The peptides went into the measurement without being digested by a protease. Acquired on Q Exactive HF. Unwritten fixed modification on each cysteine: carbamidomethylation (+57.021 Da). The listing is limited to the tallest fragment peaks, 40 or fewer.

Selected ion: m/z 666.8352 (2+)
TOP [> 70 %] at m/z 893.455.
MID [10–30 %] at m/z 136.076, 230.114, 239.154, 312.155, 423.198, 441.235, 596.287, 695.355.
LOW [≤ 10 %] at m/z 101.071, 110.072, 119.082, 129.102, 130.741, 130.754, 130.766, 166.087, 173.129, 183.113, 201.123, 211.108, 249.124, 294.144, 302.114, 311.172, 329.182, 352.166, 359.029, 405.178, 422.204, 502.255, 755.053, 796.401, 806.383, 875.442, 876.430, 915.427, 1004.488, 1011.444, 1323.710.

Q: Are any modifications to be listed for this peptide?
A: Yes, report cyclisation to pyroglutamate on the N-terminus.

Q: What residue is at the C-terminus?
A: K, lysine.

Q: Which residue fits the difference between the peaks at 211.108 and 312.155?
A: They sit 101.047 apart, and that matches threonine (T) (residue mass 101.048).

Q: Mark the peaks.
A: 596.287 -> y5+, 695.355 -> y6+ +V, 796.401 -> y7+ +T, 893.455 -> y8+ +P, 211.108 -> b2+ +(pyro)-QV, 312.155 -> b3+ +T, 129.102 -> y1-H2O+, 875.442 -> y8-H2O+, 876.430 -> y8-NH3+, 1004.488 -> y9-NH3+, 502.255 -> y9-H2O++, 294.144 -> b3-H2O+, 422.204 -> b4-H2O+, 183.113 -> a2+, 173.129 -> internal-VT-CO, 201.123 -> internal-VT, 230.114 -> internal-TQ, 311.172 -> internal-VTQ-H2O, 329.182 -> internal-VTQ, 101.071 -> imm(Q)

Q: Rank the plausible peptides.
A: (pyro)-QVTQPTVGMNFK [confident, 99%]